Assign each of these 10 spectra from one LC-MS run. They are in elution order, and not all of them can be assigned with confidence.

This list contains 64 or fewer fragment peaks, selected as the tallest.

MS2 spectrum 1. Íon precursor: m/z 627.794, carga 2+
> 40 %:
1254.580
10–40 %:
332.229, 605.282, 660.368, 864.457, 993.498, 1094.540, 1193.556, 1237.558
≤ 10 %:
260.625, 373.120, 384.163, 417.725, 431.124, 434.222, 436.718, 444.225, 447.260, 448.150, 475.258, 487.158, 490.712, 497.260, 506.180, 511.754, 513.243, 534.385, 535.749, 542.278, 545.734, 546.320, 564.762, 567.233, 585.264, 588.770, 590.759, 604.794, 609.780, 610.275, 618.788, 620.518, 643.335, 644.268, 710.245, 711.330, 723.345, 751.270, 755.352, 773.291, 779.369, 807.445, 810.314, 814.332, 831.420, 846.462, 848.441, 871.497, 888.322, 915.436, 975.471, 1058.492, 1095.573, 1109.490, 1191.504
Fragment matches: y2 332.23; b3-H2O 373.12; y3 447.26; b4 448.15; y8^2 497.26; b9-H2O^2 545.73; y4 546.32; precursor-H2O^2 618.79; y5-NH3 643.34; y5 660.37; y6 807.45; y7-H2O 846.46; y7 864.46; y8-H2O 975.47; y8 993.50; y9 1094.54; precursor 1254.58
Best hit: C(cam)TEGFNVDK(cam)K (prob. 70%); or C(cam)TEGFNVDKK(cam) (prob. 5%)
The peaks do not settle the modification site.
Precursor neutral mass: 1253.573 Da

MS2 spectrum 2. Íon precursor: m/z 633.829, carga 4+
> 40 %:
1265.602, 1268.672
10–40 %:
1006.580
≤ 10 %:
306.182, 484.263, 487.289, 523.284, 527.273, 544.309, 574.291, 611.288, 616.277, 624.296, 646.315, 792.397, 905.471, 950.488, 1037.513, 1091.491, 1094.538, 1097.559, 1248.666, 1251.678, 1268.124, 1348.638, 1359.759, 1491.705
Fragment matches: y5 487.29; y9 950.49; y10 1037.51
Best hit: (cam)-TSETKHDTSLKPISVSYNPATAK (prob. 10%); or TSETKH(cam)DTSLKPISVSYNPATAK (prob. 10%); or TSETKHDTSLK(cam)PISVSYNPATAK (prob. 5%); or TSETK(cam)HDTSLKPISVSYNPATAK (prob. 5%)
The peaks do not settle the modification site.
Precursor neutral mass: 2531.287 Da

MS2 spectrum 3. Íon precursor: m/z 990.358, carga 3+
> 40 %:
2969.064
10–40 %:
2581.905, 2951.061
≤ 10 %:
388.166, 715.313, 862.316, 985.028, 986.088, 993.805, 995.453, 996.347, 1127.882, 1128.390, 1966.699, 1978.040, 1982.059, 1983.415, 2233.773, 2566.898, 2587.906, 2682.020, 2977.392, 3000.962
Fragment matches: b3 388.17; b6 715.31; y19^2 1127.88; y19^2+i 1128.39; y22 2581.91; precursor 2969.06
Best hit: QC(cam)VPTEPC(cam)EDAEDDC(cam)GNDFQC(cam)STGR, carrying a sodium ion in place of a proton (+21.982 Da) at an undetermined site (prob. 40%)
Precursor neutral mass: 2968.052 Da

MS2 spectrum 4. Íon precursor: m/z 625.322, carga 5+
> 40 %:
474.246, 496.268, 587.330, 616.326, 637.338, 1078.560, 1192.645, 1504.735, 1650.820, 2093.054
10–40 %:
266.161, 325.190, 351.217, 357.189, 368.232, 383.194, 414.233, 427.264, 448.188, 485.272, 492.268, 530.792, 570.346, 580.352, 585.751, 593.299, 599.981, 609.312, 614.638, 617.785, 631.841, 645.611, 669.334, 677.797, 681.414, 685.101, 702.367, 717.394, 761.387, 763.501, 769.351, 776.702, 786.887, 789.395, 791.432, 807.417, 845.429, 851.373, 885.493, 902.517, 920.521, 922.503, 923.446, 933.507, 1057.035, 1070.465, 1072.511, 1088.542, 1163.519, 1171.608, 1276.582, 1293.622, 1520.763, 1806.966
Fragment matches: none
Best hit: unidentified
Precursor neutral mass: 3121.574 Da

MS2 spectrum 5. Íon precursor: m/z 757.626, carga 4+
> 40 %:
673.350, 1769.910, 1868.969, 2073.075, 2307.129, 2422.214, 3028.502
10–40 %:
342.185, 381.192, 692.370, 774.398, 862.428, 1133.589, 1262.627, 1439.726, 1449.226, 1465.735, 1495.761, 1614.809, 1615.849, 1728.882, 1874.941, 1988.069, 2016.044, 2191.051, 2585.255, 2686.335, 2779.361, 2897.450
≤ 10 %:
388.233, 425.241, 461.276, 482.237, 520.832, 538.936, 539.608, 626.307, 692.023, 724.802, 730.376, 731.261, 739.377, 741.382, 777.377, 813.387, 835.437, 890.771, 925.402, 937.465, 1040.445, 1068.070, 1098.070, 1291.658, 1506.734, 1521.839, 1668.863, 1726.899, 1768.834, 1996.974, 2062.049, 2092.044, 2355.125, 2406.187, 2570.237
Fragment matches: b3 342.19; y4 461.28; int(HTDK) 482.24; y14^3 538.94; y6 673.35; y13-H2O^2 730.38; y13^2 739.38; y7 774.40; y22^3 862.43; y8 937.47; b9 1040.45; y18^2 1068.07; y10 1133.59; y25-H2O^2 1439.73; y14 1614.81; y16 1874.94; y17 1988.07; y20 2307.13; b20 2355.13; y21 2422.21; y22 2585.26; y23 2686.34
Best hit: MPITYDN(deam)GFLFIHTDKPVYTPDQSVK (prob. 90%)
Formula: C140H207N31O42S | Precursor neutral mass: 3026.475 Da

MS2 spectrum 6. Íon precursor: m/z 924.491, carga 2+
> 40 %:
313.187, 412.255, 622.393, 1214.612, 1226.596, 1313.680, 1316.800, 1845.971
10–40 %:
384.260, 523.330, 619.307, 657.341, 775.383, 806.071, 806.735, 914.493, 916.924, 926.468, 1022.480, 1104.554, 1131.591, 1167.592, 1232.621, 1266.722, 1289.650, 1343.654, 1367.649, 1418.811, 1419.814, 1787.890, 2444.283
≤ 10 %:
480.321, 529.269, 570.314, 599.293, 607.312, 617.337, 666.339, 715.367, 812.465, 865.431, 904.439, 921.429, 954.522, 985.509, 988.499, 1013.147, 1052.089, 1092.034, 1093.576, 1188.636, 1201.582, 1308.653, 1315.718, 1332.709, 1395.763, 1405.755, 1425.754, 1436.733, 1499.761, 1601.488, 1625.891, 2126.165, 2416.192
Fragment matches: b3 313.19; a4 384.26; b4 412.26; b6 622.39; y11 1226.60; b12 1266.72; b13 1395.76; y13 1436.73
Best hit: AQLVPLPPSTYVEFTVS (prob. 70%)
Precursor neutral mass: 1846.967 Da

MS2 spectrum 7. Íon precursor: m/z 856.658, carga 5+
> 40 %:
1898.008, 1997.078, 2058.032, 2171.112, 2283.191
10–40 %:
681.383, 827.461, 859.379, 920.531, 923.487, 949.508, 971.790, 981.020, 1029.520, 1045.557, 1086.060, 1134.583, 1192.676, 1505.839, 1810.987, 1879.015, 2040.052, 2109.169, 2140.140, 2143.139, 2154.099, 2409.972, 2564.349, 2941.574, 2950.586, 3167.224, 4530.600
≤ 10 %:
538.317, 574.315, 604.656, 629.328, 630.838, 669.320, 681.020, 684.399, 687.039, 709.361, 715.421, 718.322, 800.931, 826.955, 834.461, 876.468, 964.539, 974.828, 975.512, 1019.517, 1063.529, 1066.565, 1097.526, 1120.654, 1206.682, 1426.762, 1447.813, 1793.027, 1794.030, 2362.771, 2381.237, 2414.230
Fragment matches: b11-H2O^2 629.33; y6 684.40; y16^2 826.96; b24^3 876.47; y8 920.53; y19^2 949.51; y10 1120.65; y15 1505.84; y18 1810.99; y19 1898.01; y20 1997.08; b39-H2O^2 2058.03; b20 2283.19
Best hit: M(ox)TDKNFLGRPVEVLLN(-nh3)DDLIVSTGFGSGLATVHVTTVVHK (prob. 15%); or M(ox)TDKN(-nh3)FLGRPVEVLLNDDLIVSTGFGSGLATVHVTTVVHK (prob. 15%)
The peaks do not settle the modification site.
Precursor neutral mass: 4278.254 Da

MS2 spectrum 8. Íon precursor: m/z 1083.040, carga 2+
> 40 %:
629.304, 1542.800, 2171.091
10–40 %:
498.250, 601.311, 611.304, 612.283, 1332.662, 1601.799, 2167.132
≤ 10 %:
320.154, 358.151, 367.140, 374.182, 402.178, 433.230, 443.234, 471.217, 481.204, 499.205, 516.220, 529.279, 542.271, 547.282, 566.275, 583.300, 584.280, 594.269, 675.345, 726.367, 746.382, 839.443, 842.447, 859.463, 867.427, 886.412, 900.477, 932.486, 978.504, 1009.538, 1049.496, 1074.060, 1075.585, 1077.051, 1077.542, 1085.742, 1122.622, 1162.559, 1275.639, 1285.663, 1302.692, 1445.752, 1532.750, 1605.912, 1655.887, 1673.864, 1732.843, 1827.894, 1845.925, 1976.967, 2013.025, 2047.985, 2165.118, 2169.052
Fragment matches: b6-H2O 529.28; b6 547.28; b7 675.35; b8 746.38; b9-NH3 842.45; b9 859.46; b17 1601.80; b18 1732.84; b19-H2O 1827.89; b19 1845.93; b20 1976.97; b21 2047.99
Best hit: SFAAGIQALGGTNINDAMLMAV (prob. 90%)
Formula: C93H153N25O30S2 | Precursor neutral mass: 2164.065 Da

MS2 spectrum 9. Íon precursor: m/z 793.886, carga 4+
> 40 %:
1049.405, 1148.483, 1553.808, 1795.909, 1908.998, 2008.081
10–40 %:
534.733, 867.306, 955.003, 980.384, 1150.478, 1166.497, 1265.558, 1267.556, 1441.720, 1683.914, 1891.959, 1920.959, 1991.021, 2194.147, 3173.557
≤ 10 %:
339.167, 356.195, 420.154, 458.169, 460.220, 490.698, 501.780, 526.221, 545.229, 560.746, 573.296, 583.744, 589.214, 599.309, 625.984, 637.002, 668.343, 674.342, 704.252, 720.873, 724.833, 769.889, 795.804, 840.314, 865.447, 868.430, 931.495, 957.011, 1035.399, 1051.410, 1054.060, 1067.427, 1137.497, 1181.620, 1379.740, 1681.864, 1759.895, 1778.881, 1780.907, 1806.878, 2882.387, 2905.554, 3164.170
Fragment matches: none
Best hit: none found
Precursor neutral mass: 3171.515 Da

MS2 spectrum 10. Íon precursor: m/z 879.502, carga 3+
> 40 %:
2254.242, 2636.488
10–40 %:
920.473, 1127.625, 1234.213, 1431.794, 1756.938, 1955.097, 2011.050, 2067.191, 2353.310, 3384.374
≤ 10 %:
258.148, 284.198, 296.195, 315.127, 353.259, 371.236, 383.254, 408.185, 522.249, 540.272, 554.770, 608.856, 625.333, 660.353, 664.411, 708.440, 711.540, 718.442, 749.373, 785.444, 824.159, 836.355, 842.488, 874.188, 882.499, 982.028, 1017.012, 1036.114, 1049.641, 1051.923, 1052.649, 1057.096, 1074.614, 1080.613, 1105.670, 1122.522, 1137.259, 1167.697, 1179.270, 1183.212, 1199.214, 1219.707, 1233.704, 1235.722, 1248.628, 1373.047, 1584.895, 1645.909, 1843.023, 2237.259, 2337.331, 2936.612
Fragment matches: b3 284.20; b7-H2O 664.41; y6 708.44; b11 1052.65; y10 1105.67; y21^2 1127.63; y23^2 1233.70; y23^2+i 1234.21; y14 1584.90; y18 1955.10; y21 2254.24; y22 2353.31; precursor 2636.49
Best hit: GLLVGEILSAVLSQEGINILTHLPK plus a sodium ion in place of a proton (+21.982 Da), site not determined (prob. 40%)
Precursor neutral mass: 2635.484 Da

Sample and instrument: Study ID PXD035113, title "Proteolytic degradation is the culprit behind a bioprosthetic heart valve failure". The sample was obtained from Homo sapiens. Digestion was done with trypsin. Recorded on maXis.